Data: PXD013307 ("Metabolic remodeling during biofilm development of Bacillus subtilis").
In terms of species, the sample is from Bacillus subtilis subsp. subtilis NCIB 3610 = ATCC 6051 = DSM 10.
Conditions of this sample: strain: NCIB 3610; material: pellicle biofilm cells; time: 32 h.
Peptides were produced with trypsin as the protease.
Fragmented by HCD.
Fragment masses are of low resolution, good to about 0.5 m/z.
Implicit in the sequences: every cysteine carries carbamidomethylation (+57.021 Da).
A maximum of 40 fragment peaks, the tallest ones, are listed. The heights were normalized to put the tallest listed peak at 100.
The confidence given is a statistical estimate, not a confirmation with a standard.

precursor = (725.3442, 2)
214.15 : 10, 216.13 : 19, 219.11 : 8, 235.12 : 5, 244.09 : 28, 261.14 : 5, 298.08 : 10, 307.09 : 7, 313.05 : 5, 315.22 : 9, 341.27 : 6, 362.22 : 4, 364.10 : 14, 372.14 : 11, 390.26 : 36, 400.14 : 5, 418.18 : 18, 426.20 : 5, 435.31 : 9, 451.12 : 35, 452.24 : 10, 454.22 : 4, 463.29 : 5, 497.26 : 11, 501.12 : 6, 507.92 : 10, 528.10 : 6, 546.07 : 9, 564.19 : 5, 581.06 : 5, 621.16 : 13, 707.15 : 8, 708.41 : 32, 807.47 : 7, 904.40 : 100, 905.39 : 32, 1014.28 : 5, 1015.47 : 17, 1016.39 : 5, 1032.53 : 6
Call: SSGWQPVSGISGCK
Confidence: confident, 99%
Molecular formula: C61H96N18O21S
Calculated monoisotopic mass: 1448.6718 Da
Error: +1.4 ppm
Share of listed intensity explained: 69%
Bonds covered: 9 of 13
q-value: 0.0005
From protein: Cell wall-binding protein YqgA (yqgA, P54484)
Protein's organism: Bacillus subtilis
Cleavage: one end was not made by the enzyme
Residues the ladder does not order: S1-W4, C13-K14
Assigned peaks: 214.15 (b3-H2O), 307.09 (y2), 364.10 (y3), 390.26 (a4), 400.14 (b4-H2O), 418.18 (b4), 451.12 (y4), 452.24 (y4 M+1), 507.92 (y10-H2O^2+), 528.10 (b5-H2O), 546.07 (b5), 564.19 (y5), 621.16 (y6), 708.41 (y7), 807.47 (y8), 904.40 (y9), 905.39 (y9 M+1), 1015.47 (y10-NH3), 1016.39 (y10-NH3 M+1), 1032.53 (y10)